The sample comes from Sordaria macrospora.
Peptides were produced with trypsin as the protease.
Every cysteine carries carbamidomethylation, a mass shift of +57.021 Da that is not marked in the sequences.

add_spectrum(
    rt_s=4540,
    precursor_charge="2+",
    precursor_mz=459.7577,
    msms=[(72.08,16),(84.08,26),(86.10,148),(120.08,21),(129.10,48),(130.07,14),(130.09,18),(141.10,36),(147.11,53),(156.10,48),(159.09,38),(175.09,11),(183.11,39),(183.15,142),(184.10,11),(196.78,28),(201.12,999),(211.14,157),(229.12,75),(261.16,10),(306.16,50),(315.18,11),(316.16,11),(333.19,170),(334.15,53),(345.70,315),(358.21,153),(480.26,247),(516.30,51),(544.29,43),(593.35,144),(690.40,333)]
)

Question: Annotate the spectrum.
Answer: 201.12 a2+ | 690.40 y5+ | 345.70 y5++ | 480.26 y3+ | 333.19 y2+ | 211.14 IP internal | 358.21 PLF internal | 86.10 Imm-L/I | 593.35 y4+ | 183.15 IP-CO internal | 229.12 b2+ | 147.11 y1+ | 334.15 FW internal | 306.16 FW-CO internal | 129.10 y1-H2O+ | 544.29 PLFW internal | 159.09 Imm-W | 84.08 Imm-K-NH3 | 120.08 Imm-F | 130.09 y1-NH3+ | 316.16 y2-NH3+ | 315.18 y2-H2O+ | 261.16 LF internal

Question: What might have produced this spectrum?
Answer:
#1 DIPLFWK - firm

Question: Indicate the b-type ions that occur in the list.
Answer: b2.

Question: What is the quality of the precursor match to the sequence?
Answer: Expected m/z 459.7578; deviation -0.3 ppm.

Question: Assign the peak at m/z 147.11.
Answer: m/z 147.11: y1+, the last residue (K), charge 1+.